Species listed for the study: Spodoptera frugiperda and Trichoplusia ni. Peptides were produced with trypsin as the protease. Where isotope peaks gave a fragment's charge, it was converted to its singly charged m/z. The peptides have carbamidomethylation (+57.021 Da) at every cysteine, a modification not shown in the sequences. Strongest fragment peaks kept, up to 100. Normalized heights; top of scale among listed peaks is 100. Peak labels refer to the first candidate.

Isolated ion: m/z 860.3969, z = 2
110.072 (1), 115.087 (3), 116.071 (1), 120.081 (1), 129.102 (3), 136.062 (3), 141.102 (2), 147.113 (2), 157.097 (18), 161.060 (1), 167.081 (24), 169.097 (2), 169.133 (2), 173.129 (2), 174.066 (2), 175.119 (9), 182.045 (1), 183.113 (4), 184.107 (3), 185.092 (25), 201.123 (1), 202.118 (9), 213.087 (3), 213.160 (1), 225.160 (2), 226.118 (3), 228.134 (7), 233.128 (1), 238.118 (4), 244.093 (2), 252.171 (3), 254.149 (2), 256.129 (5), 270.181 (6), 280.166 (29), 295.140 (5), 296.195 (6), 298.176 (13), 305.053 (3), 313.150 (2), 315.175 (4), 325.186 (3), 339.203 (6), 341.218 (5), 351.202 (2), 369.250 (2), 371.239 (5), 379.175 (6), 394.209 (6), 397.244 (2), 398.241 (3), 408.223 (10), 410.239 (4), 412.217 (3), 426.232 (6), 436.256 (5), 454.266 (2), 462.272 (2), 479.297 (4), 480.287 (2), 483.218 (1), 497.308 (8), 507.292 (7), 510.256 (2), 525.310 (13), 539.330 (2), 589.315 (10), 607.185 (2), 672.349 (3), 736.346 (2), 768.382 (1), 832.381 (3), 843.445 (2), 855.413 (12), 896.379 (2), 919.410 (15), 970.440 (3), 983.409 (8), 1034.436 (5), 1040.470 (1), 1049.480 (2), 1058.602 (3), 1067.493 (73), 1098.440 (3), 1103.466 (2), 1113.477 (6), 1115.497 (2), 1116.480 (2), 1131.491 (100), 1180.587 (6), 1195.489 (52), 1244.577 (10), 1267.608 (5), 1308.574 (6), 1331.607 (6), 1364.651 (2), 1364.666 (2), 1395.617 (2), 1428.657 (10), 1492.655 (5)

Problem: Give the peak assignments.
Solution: 1131.491 b11; 1195.489 y10; 280.166 PSL-H2O internal; 157.097 b2; 919.410 y8-CH4SO; 525.310 y5-CH4SO; 298.176 PSL internal; 1244.577 y11-CH4SO; 1428.657 y13-CH4SO; 589.315 y5; 175.119 y1; 983.409 y8; 507.292 b6-H2O; 228.134 b3; 1113.477 b11-H2O; 1308.574 y11; 379.175 y3; 394.209 b5-H2O; 1331.607 y12-CH4SO; 1034.436 y9-CH4SO; 1492.655 y13; 256.129 APS internal; 238.118 APS-H2O internal; 315.175 y3-CH4SO; 1098.440 y9; 325.186 b4; 832.381 y7-CH4SO; 226.118 GAP internal; 129.102 a2; 672.349 y6-CH4SO; 412.217 b5; 736.346 y6; 313.150 GAPS internal; 1395.617 y12; 607.185 PDSCM[+15.9949] internal; 510.256 PSLPD internal; 896.379 y7

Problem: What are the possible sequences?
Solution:
1) VGAPSLPDSCM[+15.9949]PLGM[+15.9949]R: 0.99

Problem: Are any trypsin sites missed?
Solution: The peptide contains none.

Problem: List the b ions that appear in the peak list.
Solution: b2, b3, b4, b5 and b11.